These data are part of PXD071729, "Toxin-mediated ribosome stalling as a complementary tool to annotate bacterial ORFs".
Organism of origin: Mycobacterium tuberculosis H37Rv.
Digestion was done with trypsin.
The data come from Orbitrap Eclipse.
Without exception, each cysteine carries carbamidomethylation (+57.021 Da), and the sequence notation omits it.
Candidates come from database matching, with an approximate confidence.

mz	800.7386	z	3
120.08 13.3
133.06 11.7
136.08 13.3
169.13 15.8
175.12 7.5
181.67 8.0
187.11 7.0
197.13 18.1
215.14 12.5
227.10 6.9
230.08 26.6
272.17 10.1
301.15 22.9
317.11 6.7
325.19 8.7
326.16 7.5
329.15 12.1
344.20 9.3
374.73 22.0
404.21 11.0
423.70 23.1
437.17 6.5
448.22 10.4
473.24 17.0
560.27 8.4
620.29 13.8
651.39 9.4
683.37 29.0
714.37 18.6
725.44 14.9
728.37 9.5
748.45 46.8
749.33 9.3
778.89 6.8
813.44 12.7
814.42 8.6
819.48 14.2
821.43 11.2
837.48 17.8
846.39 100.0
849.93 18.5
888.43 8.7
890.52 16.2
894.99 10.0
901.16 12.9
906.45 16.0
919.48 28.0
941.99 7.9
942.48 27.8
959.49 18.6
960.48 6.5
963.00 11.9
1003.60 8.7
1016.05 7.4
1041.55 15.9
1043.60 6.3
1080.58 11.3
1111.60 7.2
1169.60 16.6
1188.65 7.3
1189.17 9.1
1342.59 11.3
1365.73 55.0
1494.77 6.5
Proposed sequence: GGDVFSPVFEPVQVEVGFHTPR, probability 99%
Formula: C111H162N28O32
Theoretical neutral mass: 2399.1910 Da
Share of listed intensity explained: 38%
Backbone bonds with an ion: 14 of 21
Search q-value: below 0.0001
Protein: Probable fatty acid synthase Fas (Fatty acid synthetase) (fas, P95029)
Position in protein: 269-290
Taxon: Mycobacterium tuberculosis
Precursor neutral mass: 2399.194 Da
Order taken from the database: G1-D3, P7-V8, P11-V12, G17-T20
Fragment matches:
y1: 175.12
y2: 272.17
y6: 714.37
y7: 813.44
y8: 942.48
y9: 1041.55
y10: 1169.60
y12: 1365.73
y12++: 683.37
y13: 1494.77
y14++: 821.43
y16++: 919.48
y17++: 963.00
b3: 230.08
b4: 329.15
b9-H2O: 888.43
a4: 301.15
int PVQ: 325.19
int PVF: 344.20
int PVFE: 473.24
Imm-F: 120.08
Probable co-eluting peptide: WGSLYDALYGTDVIPETDGAEK (3+), giving y4 404.21, y6 620.29, y7 749.33, y8 846.39, b12 1342.59